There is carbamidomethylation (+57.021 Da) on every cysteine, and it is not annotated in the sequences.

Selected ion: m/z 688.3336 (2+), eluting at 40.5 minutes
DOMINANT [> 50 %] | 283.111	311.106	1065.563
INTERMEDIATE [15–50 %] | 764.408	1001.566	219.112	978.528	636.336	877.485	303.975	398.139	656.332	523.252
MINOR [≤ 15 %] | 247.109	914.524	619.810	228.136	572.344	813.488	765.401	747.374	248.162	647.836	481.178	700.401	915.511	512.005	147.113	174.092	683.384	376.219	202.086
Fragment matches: 147.113: y1, 248.162: y2, 376.219: y3, 523.252: y4, 636.336: y5, 764.408: y6, 877.485: y7, 978.528: y8, 1065.563: y9, 311.106: b2, 398.139: b3, 572.344: y5-CH4SO, 700.401: y6-CH4SO, 747.374: y6-NH3, 813.488: y7-CH4SO, 1001.566: y9-CH4SO, 247.109: b2-CH4SO, 481.178: b4-H2O, 283.111: a2, 656.332: precursor-CH4SO++
Sequence: M(+15.99)YSTLQLM(+15.99)QTK
Probability: 0.99
Close rivals: none
PTMs: oxidation on M1 and oxidation on M8
Chemical formula: C58H98N14O20S2
Cleavages seen: 9 of 10
Source protein: Cyclic nucleotide-gated channel subunit alpha 1a (cnga1a, B8JHY6)
Residues: 604-614
Organism: Danio rerio
Order taken from the database: M1-Y2

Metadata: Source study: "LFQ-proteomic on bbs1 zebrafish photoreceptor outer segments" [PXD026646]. The sample under study is from Danio rerio. Sample conditions: material: photoreceptor outer segments (retina); genotype: bbs1 knockout; time: adult, 5 months; extract: sucrose gradient enriched outer segments. Digestion enzyme: trypsin. Acquisition details: instrument Q Exactive HF, fragmentation HCD.